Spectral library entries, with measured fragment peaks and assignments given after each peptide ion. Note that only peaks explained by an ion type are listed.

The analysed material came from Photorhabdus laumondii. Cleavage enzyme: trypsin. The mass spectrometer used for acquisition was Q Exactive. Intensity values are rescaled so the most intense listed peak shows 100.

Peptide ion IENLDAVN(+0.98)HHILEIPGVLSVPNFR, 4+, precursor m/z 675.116
185.165,8 (VL-28 internal);
201.124,3 (LS internal);
212.103,3 (PN internal);
213.160,4 (VL internal);
215.139,8 (a(2));
243.134,10 (b(2));
254.150,10 (PGV internal);
267.145,11 (y(4)(2+));
357.177,10 (b(3));
367.234,3 (IPGV internal);
516.257,7 (y(4)-17);
533.284,100 (y(4));
543.310,3 (y(10)(2+));
585.289,3 (b(5));
629.316,5 (b(11)(2+));
632.352,13 (y(5));
656.325,3 (b(6));
685.856,5 (b(12)(2+));
719.384,51 (y(6));
738.362,3 (b(7)-17);
741.375,3 (b(13)-18(2+));
741.871,4 (b(13)-17(2+));
750.379,25 (b(13)(2+));
755.394,3 (b(7));
797.917,3 (b(14)-18(2+));
798.417,3 (b(14)-18(2+) isotope);
806.921,19 (b(14)(2+));
832.468,18 (y(7));
875.451,2 (b(16)-17(2+));
883.958,21 (b(16)(2+));
933.493,7 (b(17)(2+));
988.559,3 (y(9));
1085.610,3 (y(10));
1257.627,5 (b(11));
1370.709,5 (b(12));
1499.752,6 (b(13));
1612.837,11 (b(14))
Probability: 0.90

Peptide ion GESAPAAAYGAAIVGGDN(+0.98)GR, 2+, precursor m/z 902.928
141.103,8 (AP-28 internal);
159.077,10 (a(2));
169.097,19 (AP internal);
175.119,6 (y(1));
187.072,25 (b(2));
232.141,77 (y(2));
240.134,36 (APA internal);
256.093,47 (b(3)-18);
274.104,28 (b(3));
311.172,33 (APAA internal);
317.146,6 (a(4));
327.131,35 (b(4)-18);
329.155,5 (y(3)-18);
345.141,10 (b(4));
347.168,33 (y(3));
424.181,5 (b(5)-18);
474.235,15 (PAAAY internal);
495.221,9 (b(6)-18);
513.230,8 (b(6));
519.218,9 (y(5));
531.258,5 (PAAAYG internal);
556.272,5 (a(7));
566.257,11 (b(7)-18);
576.238,53 (y(6));
584.268,14 (b(7));
602.294,9 (y(13)-18(2+));
627.312,4 (a(8));
637.294,12 (b(8)-18);
655.305,14 (b(8));
673.331,12 (y(15)-18(2+));
675.305,48 (y(7));
730.861,57 (y(16)(2+));
766.378,5 (y(17)(2+));
788.389,30 (y(8));
800.358,6 (b(9)-18);
818.370,6 (b(9));
859.427,39 (y(9));
930.464,24 (y(10));
987.486,100 (y(11));
1017.458,4 (b(12));
1150.550,95 (y(12));
1221.588,78 (y(13));
1292.625,41 (y(14));
1363.664,18 (y(15));
1460.715,94 (y(16))
Probability: 0.99

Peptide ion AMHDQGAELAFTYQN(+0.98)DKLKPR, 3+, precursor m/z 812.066
175.090,10 (a(2));
175.119,9 (y(1));
253.093,25 (HD internal);
272.172,54 (y(2));
292.130,7 (YQ internal);
321.227,18 (y(5)(2+));
322.134,15 (b(3)-18);
340.144,44 (b(3));
378.740,82 (y(6)(2+));
400.267,30 (y(3));
420.669,9 (b(8)(2+));
436.253,20 (y(7)(2+));
455.171,26 (b(4));
477.211,20 (b(9)(2+));
491.772,12 (y(8)-17(2+));
500.285,9 (y(8)(2+));
512.731,21 (b(10)(2+));
513.351,24 (y(4));
581.816,19 (y(9)(2+));
583.229,21 (b(5));
627.783,10 (b(12)-18(2+));
632.340,19 (y(10)(2+));
636.788,8 (b(12)(2+));
640.250,10 (b(6));
641.446,34 (y(5));
705.873,17 (y(11)(2+));
711.288,17 (b(7));
741.391,12 (y(12)(2+));
744.707,78 (y(19)(3+));
756.474,40 (y(6));
788.387,10 (y(20)(3+));
797.934,9 (y(13)(2+));
806.064,20 (prec-18(3+));
806.398,36 (prec-17(3+));
840.331,50 (b(8));
871.501,100 (y(7));
926.487,23 (y(16)(2+));
953.416,42 (b(9));
982.001,16 (y(17)-17(2+));
990.515,16 (y(17)(2+));
999.560,63 (y(8));
1024.453,68 (b(10));
1039.023,7 (y(18)-18(2+));
1039.524,11 (y(18)-17(2+));
1048.029,37 (y(18)(2+));
1116.559,12 (y(19)(2+));
1162.624,46 (y(9));
1171.525,21 (b(11));
1254.559,18 (b(12)-18);
1263.672,41 (y(10));
1272.573,12 (b(12));
1410.739,23 (y(11));
1481.769,11 (y(12));
1678.726,13 (b(15))
Probability: 0.99